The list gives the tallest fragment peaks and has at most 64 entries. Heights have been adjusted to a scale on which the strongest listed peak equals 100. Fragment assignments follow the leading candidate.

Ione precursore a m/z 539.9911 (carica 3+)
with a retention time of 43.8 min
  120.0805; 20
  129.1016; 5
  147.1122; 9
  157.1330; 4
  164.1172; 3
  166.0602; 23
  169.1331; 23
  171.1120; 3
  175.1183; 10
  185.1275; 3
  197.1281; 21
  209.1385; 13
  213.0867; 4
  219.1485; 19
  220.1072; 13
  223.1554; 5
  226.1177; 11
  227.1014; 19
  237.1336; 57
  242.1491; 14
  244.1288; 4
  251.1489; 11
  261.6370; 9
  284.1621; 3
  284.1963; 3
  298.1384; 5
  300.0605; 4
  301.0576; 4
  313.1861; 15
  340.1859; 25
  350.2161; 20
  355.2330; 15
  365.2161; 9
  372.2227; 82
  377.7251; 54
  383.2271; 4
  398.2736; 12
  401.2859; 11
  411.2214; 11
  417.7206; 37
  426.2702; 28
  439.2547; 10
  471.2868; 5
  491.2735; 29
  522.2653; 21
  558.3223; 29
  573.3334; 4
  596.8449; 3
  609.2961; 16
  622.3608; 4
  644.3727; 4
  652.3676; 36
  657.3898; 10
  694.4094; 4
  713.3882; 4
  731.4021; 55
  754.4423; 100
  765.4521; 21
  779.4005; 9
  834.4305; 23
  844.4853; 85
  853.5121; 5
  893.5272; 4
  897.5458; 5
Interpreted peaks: 147.11 (y1 +K) | 372.22 (y3 +PQ) | 471.29 (y4 +V) | 558.32 (y5 +S) | 657.39 (y6 +V) | 754.44 (y7 +P) | 377.73 (y7²⁺) | 853.51 (y8 +V) | 596.84 (y11²⁺ +PEI) | 242.15 (b3 +AGL) | 355.23 (b4 +L) | 426.27 (b5 +A) | 652.37 (b7 +PE) | 765.45 (b8 +I) | 129.10 (y1-H2O) | 398.27 (a5) | 284.16 (internal PVS) | 284.20 (internal GLL) | 298.14 (internal APE) | 340.19 (internal PEI) | 383.23 (internal VPVS) | 411.22 (internal LAPE) | 439.25 (internal PEIV)
Assignment: AGLLAPEIVPVSVPQK [99%]
Modified residues: none
Chemical formula: C75H128N18O21
Calculated monoisotopic mass: 1616.9501 Da
Bond coverage: 11 of 15
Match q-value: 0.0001
Protein's organism: Nezara viridula

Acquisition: Taxonomy: Nezara viridula. Conditions of this sample: material: salivary glands; sex and stage: mature female; extract: soluble protein extract, trypsin digest. Proteins were digested with trypsin. For these measurements the instrument was Q Exactive Plus.